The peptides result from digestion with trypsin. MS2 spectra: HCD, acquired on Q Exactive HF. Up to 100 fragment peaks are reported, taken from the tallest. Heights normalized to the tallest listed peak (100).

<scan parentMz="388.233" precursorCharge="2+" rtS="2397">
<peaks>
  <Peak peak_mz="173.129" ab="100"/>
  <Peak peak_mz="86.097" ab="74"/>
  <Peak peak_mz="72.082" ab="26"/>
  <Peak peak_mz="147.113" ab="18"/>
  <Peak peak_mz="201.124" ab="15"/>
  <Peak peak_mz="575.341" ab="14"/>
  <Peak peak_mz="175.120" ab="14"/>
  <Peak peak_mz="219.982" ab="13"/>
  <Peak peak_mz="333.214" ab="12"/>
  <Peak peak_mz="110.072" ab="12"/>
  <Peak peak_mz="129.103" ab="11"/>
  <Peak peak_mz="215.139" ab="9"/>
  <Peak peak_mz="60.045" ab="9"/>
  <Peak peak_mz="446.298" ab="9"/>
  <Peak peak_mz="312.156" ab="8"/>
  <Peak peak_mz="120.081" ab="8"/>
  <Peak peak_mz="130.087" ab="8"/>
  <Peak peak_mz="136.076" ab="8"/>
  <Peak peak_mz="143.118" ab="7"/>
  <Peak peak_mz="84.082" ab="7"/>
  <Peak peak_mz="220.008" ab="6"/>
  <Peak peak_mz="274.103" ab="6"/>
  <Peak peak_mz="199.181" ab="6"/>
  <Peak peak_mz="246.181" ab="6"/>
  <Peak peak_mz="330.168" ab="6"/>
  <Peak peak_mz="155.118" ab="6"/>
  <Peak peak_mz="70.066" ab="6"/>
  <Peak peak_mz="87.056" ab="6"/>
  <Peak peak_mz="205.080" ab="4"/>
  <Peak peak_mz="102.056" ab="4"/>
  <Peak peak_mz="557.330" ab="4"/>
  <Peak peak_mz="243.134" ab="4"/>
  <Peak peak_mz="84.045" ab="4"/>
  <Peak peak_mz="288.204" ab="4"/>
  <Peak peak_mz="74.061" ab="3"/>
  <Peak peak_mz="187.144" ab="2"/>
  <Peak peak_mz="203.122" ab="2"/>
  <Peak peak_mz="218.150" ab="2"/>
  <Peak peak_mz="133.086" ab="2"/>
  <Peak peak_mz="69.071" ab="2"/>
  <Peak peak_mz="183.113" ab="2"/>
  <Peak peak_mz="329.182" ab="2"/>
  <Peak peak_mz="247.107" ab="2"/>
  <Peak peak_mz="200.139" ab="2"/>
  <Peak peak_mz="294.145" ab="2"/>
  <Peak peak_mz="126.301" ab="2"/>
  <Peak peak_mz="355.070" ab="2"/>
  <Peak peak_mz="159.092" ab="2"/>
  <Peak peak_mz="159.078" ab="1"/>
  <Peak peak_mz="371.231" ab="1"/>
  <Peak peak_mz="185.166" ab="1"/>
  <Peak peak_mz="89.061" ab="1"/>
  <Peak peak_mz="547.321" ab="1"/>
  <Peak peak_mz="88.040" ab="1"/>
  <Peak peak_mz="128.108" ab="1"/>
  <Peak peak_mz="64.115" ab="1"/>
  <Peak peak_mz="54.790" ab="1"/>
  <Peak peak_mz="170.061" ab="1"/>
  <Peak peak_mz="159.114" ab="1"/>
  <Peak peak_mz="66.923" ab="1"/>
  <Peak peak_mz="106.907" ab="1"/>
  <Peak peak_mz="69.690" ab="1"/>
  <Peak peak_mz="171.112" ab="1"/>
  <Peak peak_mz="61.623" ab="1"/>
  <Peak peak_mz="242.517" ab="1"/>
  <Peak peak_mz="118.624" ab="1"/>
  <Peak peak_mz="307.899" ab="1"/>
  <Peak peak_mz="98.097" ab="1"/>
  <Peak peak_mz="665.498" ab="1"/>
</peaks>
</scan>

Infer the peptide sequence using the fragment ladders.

The neutral mass calculated from the precursor m/z 388.233 and charge 2+ is 774.451 Da.

y-ion series, C-terminus onward, starting at 19.018 (water plus a proton):
y1 147.113: +128.095 = K
y2 246.181: +99.068 = V
y3 333.214: +87.033 = S
y4 446.298: +113.084 = L/I
y5 575.341: +129.043 = E
Subtract the last y ion from the whole peptide (MH+): 200.12 = a gap consistent with L/I + S, or T + V

b ions read from the N-terminal end; the starting point is a proton (1.007):
b2 201.124: +200.117 = a gap consistent with L/I + S, or T + V
b3 330.168: +129.044 = E

These steps get as far as {200.117}ELSVK, leaving the gaps open. L is written for L/I.

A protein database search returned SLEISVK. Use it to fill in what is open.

200.117 = SL (calculated 200.116)
Peptide mass: 774.449 Da (calculated).

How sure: 99%
Annotated peaks:
- 147.113: y1
- 246.181: y2
- 333.214: y3
- 446.298: y4
- 575.341: y5
- 201.124: b2
- 330.168: b3
- 129.103: y1-H2O
- 130.087: y1-NH3
- 215.139: y4-NH3++
- 557.330: y5-H2O
- 183.113: b2-H2O
- 312.156: b3-H2O
- 60.045: a1
- 173.129: a2
- 243.134: internal LE
- 72.082: imm(V)
- 84.045: imm(E-H2O)
- 84.082: imm(K-NH3)
- 86.097: imm(L/I)
- 102.056: imm(E)